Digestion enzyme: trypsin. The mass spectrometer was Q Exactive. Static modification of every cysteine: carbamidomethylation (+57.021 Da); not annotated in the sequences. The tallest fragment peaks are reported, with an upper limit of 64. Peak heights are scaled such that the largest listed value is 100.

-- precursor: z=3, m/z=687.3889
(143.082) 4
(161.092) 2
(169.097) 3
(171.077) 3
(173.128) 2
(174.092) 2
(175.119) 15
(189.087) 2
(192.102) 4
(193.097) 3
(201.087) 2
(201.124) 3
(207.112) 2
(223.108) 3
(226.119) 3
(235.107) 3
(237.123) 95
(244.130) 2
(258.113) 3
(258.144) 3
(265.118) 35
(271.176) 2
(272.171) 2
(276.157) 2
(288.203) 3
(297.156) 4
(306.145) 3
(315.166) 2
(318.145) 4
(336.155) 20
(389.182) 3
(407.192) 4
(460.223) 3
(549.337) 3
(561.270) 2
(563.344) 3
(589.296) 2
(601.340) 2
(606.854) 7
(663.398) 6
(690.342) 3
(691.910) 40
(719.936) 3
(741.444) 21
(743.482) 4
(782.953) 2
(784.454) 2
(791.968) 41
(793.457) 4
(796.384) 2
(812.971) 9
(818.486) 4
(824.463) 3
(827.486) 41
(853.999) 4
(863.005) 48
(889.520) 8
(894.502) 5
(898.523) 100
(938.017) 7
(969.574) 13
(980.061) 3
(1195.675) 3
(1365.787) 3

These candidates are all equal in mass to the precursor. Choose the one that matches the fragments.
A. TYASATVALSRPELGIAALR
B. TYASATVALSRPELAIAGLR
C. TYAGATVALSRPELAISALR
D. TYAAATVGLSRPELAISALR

Which one? D, TYAAATVGLSRPELAISALR.

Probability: 99%
Explained peaks: 175.119 y1 +R; 288.203 y2 +L; 743.482 y7; 969.574 y9 +PE; 563.344 y10^2+ +R; 606.854 y11^2+ +S; 663.398 y12^2+ +L; 691.910 y13^2+ +G; 741.444 y14^2+ +V; 791.968 y15^2+ +T; 827.486 y16^2+ +A; 863.005 y17^2+ +A; 898.523 y18^2+ +A; 980.061 y19^2+ +Y; 265.118 b2 +TY; 336.155 b3 +A; 407.192 b4 +A; 271.176 y2-NH3; 1195.675 y11-NH3; 1365.787 y13-NH3; 818.486 y16-H2O^2+; 853.999 y17-H2O^2+; 889.520 y18-H2O^2+; 318.145 b3-H2O; 389.182 b4-H2O; 460.223 b5-H2O; 561.270 b6-H2O; 237.123 a2; 143.082 int(AA); 173.128 int(TV-CO); 201.124 int(TV); 207.112 int(YA-CO); 226.119 int(AAT-H2O); 235.107 int(YA); 244.130 int(AAT); 258.144 int(TVG); 306.145 int(YAA); 315.166 int(AAAT)